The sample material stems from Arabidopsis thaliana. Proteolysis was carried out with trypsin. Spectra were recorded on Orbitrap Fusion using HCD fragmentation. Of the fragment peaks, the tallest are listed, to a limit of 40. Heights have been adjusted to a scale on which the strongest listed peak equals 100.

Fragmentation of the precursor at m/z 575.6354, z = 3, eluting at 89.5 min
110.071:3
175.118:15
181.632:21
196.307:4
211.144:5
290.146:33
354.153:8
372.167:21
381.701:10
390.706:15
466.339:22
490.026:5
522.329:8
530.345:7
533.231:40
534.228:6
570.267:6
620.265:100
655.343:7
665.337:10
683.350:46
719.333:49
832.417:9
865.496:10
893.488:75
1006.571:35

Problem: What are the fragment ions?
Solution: {"immonium H": 110.071, "y1": 175.118, "int(LP)": 211.144, "y2": 290.146, "b3-H2O": 354.153, "b3": 372.167, "b7-H2O(2+)": 381.701, "b7(2+)": 390.706, "int(PTLPL)": 522.329, "y5": 533.231, "b5": 570.267, "y6": 620.265, "b6-H2O": 665.337, "b6": 683.350, "y7": 719.333, "y8": 832.417, "a8": 865.496, "b8": 893.488, "b9": 1006.571}

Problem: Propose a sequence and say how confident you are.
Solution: SFHPTLPLIVSGADDR
Match probability: 0.99

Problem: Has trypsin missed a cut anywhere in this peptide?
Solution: The peptide contains none.

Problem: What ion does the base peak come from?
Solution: m/z 620.265, ion y6, the last 6 residues (SGADDR), charge 1+.